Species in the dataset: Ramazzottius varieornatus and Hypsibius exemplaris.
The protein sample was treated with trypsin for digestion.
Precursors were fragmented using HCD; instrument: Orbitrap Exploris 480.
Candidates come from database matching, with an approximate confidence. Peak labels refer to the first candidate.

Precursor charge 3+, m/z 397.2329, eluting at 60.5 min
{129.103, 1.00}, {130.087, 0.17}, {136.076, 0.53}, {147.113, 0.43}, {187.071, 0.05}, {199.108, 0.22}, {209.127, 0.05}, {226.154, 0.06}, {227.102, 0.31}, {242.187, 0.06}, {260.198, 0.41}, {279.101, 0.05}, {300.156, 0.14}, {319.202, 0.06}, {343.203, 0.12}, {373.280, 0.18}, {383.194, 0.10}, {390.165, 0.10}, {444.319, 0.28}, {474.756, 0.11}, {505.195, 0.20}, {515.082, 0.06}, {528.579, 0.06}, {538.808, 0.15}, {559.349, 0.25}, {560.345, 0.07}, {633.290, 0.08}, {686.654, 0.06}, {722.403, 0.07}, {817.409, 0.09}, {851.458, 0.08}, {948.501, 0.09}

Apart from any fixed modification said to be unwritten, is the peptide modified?
No reportable modification.

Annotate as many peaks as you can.
y1-H2O 129.103, y1-NH3 130.087, immonium Y 136.076, y1 147.113, internal DA 187.071, internal PE-CO 199.108, internal KP 226.154, internal PE 227.102, b2 242.187, y2 260.198, internal DAL 300.156, y3 373.280, internal PEY 390.165, y4 444.319, y8^2 474.756, internal PEYD 505.195, y9^2 538.808, y5 559.349, y6 722.403, b7 817.409, y7 851.458, y8 948.501

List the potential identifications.
#1 LKPEYDALLK (prob. 99%)

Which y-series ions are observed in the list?
y1, y2, y3, y4, y5, y6, y7, y8 and y9.

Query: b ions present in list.
b2 and b7.

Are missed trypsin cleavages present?
Count: 0.